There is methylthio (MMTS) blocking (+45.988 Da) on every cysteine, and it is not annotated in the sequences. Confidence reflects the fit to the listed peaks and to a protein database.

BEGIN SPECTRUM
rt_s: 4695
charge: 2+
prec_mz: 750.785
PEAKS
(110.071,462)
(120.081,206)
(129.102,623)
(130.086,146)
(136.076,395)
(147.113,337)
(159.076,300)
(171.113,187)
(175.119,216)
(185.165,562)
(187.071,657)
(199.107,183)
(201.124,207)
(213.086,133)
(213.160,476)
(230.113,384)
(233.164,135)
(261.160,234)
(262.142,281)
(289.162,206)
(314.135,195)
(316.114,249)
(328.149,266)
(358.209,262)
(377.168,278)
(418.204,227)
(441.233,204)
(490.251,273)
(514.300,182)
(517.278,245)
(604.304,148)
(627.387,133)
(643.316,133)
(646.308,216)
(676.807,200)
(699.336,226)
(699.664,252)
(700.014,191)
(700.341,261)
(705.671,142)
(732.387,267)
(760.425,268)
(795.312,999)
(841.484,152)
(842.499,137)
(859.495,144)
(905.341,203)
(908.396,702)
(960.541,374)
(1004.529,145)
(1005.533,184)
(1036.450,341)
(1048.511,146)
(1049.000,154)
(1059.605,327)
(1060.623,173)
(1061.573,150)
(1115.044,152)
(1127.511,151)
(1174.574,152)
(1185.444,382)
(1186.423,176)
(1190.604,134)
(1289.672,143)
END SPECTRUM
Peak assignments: a2 (159.076); y1 (175.119); b2 (187.071); y2 (289.162); b3 (316.114); y3 (418.204); y4 (517.278); y6 (795.312); y7 (908.396); y8 (1036.450); y9 (1185.444)
Leading candidate: GEECQLCEVENR
Confidence: almost certain, 99%
Mods: only the fixed ones
Calculated monoisotopic mass: 1499.5513 Da
Explained intensity: 27%
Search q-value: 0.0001
Protein: Attractin (Atrn, Q99J86)
Residues: 1137-1148
Order not shown by the fragments: G1-E2, C7-E8

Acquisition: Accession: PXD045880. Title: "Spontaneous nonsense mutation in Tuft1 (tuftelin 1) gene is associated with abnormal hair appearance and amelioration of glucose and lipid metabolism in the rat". Sampled organism(s): Rattus norvegicus. The sample: strain: BXH6 recombinant inbred; material: liver; genotype: Tuft1 nonsense mutant. Digestion: trypsin. Spectra were acquired by HCD fragmentation; the instrument was Orbitrap Exploris 480.